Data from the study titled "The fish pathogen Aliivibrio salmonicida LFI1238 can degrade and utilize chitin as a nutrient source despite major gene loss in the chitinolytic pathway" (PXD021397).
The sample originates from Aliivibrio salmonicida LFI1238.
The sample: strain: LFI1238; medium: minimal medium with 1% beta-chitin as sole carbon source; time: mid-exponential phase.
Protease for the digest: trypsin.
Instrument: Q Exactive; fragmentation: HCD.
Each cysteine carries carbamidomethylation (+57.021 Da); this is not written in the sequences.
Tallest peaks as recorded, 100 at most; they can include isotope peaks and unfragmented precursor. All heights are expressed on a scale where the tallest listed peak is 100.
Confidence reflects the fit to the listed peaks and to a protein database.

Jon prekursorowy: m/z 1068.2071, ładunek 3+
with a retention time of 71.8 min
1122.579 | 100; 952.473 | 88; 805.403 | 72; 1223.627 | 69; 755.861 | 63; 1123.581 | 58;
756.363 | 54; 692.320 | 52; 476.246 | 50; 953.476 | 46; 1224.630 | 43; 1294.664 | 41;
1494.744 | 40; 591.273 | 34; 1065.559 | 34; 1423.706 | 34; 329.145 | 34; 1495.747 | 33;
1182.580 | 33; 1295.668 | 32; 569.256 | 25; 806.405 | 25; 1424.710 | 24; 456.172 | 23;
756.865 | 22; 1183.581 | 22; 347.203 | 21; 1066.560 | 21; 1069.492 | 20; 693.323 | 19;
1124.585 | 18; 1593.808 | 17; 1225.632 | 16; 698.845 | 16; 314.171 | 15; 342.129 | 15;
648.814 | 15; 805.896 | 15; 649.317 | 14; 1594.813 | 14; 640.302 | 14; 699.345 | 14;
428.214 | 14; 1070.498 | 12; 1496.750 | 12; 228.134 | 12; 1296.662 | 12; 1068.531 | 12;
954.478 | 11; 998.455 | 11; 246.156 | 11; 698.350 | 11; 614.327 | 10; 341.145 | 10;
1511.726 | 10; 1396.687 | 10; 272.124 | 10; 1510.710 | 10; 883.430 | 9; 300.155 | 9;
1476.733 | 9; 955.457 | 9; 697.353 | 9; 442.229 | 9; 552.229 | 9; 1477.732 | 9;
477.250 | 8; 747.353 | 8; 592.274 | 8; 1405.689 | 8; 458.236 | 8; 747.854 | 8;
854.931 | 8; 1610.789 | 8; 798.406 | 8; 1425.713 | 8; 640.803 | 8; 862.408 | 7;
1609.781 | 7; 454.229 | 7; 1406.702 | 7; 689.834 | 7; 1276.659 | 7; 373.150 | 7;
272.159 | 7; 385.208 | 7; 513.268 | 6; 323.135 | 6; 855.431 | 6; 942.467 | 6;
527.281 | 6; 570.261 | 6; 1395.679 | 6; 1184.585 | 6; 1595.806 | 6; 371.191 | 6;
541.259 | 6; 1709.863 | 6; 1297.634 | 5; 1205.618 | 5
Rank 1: NPEDLKWDAINVDVVAEATGLFLTDETAR, very strong, 99%
Modified residues: none | Chemical formula: C141H220N36O49 | Theoretical neutral mass: 3201.5830 Da | Error: +5.1 ppm | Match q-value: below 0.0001 | Taxon: Aliivibrio salmonicida | Observed mass: 3201.599 Da | Order taken from the database: N1-E3, A9-I10, A28-R29
Marked peaks:
- internal IN, 228.134
- y2, 246.156
- internal AEA, 272.124
- internal TGL, 272.159
- internal DAI, 300.155
- internal VDV, 314.171
- b3-H2O, 323.135
- internal NVD, 329.145
- b3, 341.145
- internal PED, 342.129
- y3, 347.203
- internal VAEA, 371.191
- internal WDA, 373.150
- internal DVVA, 385.208
- internal NVDV, 428.214
- internal INVD, 442.229
- b4, 456.172
- y4-H2O, 458.236
- y4, 476.246
- y4 isotope, 477.250
- a5, 541.259
- b5-NH3, 552.229
- b5, 569.256
- b5 isotope, 570.261
- y5, 591.273
- y5 isotope, 592.274
- b11-NH3^2, 640.302
- b11-NH3^2 isotope, 640.803
- b11^2, 648.814
- b11^2 isotope, 649.317
- b12-NH3^2, 689.834
- y6, 692.320
- y6 isotope, 693.323
- b6, 697.353
- b12^2, 698.350
- b13-NH3^2, 747.353
- b13-NH3^2 isotope, 747.854
- b13^2, 755.861
- b13^2 isotope, 756.363
- b13^2 2nd isotope, 756.865
- y7, 805.403
- y7 isotope, 806.405
- b15^2, 854.931
- a7, 855.431
- b7, 883.430
- y8, 952.473
- y8 isotope, 953.476
- y8 2nd isotope, 954.478
- b8, 998.455
- y9, 1065.559
- y9 isotope, 1066.560
- y10, 1122.579
- y10 isotope, 1123.581
- y10 2nd isotope, 1124.585
- b10, 1182.580
- b10 isotope, 1183.581
- b10 2nd isotope, 1184.585
- y11-H2O, 1205.618
- y11, 1223.627
- y11 isotope, 1224.630
- y11 2nd isotope, 1225.632
- y12-H2O, 1276.659
- y12, 1294.664
- y12 isotope, 1295.668
- y12 2nd isotope, 1296.662
- b12, 1395.679
- b12 isotope, 1396.687
- y13-H2O, 1405.689
- y13-H2O isotope, 1406.702
- y13, 1423.706
- y13 isotope, 1424.710
- y13 2nd isotope, 1425.713
- y14-H2O, 1476.733
- y14-H2O isotope, 1477.732
- y14, 1494.744
- y14 isotope, 1495.747
- y14 2nd isotope, 1496.750
- b13, 1510.710
- b13 isotope, 1511.726
- y15, 1593.808
- y15 isotope, 1594.813
- y15 2nd isotope, 1595.806
- b14, 1609.781
- b14 isotope, 1610.789